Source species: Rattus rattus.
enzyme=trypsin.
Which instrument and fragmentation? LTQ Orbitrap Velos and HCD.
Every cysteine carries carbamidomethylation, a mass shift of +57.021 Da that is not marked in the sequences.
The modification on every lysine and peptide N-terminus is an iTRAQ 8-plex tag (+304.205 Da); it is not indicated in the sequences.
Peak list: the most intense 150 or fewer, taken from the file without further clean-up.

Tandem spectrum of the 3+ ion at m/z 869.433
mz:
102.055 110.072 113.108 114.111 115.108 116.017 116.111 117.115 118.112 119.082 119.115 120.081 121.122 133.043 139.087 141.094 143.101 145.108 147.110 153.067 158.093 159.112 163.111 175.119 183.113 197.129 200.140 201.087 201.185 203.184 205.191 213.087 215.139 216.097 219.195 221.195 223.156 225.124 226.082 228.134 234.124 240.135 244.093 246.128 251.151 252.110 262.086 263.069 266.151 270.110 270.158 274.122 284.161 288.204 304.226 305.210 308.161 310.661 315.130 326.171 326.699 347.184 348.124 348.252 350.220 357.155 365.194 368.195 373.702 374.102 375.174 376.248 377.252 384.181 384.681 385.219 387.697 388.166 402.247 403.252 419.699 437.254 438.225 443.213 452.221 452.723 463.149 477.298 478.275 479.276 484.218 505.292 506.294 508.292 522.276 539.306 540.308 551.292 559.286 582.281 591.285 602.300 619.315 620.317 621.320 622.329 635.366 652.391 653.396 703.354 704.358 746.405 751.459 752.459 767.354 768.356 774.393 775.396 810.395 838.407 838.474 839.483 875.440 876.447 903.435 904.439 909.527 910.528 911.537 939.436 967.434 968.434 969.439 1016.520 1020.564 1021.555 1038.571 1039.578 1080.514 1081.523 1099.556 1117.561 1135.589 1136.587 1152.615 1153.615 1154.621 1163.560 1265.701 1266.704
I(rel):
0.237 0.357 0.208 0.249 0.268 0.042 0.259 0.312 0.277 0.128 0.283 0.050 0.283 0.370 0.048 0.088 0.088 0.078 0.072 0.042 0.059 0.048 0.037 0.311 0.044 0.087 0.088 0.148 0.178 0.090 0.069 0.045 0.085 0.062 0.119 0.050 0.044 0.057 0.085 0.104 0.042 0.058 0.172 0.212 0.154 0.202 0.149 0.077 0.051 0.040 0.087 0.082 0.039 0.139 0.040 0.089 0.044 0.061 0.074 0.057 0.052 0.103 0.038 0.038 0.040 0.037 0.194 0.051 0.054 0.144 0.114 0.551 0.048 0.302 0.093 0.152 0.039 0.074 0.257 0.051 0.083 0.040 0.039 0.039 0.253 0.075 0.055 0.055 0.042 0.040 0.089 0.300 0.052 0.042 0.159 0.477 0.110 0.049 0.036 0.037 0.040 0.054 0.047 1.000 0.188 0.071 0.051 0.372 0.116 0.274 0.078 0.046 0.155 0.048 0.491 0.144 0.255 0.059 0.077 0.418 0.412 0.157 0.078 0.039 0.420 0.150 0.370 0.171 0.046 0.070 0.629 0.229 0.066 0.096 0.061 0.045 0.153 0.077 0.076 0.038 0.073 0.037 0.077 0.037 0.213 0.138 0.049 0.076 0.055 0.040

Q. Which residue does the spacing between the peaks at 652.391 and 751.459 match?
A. The difference is 99.068, which corresponds to valine (V), residue mass 99.068.

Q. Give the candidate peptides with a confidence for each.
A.
1) AEDM(ox)AELTCLNEASVLHNLR (prob. 0.99)

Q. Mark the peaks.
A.
175.119 y1
288.204 y2
402.247 y3
539.306 y4
270.158 y4(2+)
652.391 y5
326.699 y5(2+)
751.459 y6
909.527 y8
1038.571 y9
1152.615 y10
1265.701 y11
376.248 b1
505.292 b2
620.317 b3
767.354 b4
967.434 b6
1080.514 b7
158.093 y1-NH3
385.219 y3-NH3
522.276 y4-NH3
635.366 y5-NH3
1020.564 y9-H2O
1135.589 y10-NH3
703.354 b4-CH4SO
774.393 b5-CH4SO
903.435 b6-CH4SO
1016.520 b7-CH4SO
1117.561 b8-CH4SO
1163.560 b8-H2O
348.252 a1
477.298 a2
939.436 a6
197.129 internal LT-H2O
200.140 internal LN-CO
201.087 internal AE
215.139 internal LT
216.097 internal NE-CO
223.156 internal LH-CO
226.082 internal NE-H2O
228.134 internal LN
244.093 internal NE
246.128 internal CL-CO
251.151 internal LH
252.110 internal HN
262.086 internal TC
263.069 internal DM(ox)
274.122 internal CL
315.130 internal NEA
348.124 internal M(ox)AE
350.220 internal VLH
357.155 internal LTC-H2O
365.194 internal LHN
375.174 internal LTC
388.166 internal CLN
437.254 internal SVLH
463.149 internal EDM(ox)A
478.275 internal LHNL
102.055 imm. E
110.072 imm. H
133.043 imm. C(cam)
305.210 cleaved tag
113.108 reporter
114.111 reporter
115.108 reporter
116.111 reporter
117.115 reporter
118.112 reporter
119.115 reporter
121.122 reporter
377.252 b1 13C
403.252 y3 13C
506.294 b2 13C
540.308 y4 13C
621.320 b3 13C
622.329 b3 13C2
653.396 y5 13C
704.358 b4-CH4SO 13C
752.459 y6 13C
768.356 b4 13C
775.396 b5-CH4SO 13C
904.439 b6-CH4SO 13C
910.528 y8 13C
911.537 y8 13C2
968.434 b6 13C
969.439 b6 13C2
1021.555 y9-H2O 13C
1039.578 y9 13C
1081.523 b7 13C
1136.587 y10-NH3 13C
1153.615 y10 13C
1154.621 y10 13C2
1266.704 y11 13C

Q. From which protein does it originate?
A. Myosin heavy chain 14 (Myh14, A0A8I6A9A3, Rattus norvegicus), residues 103 to 122.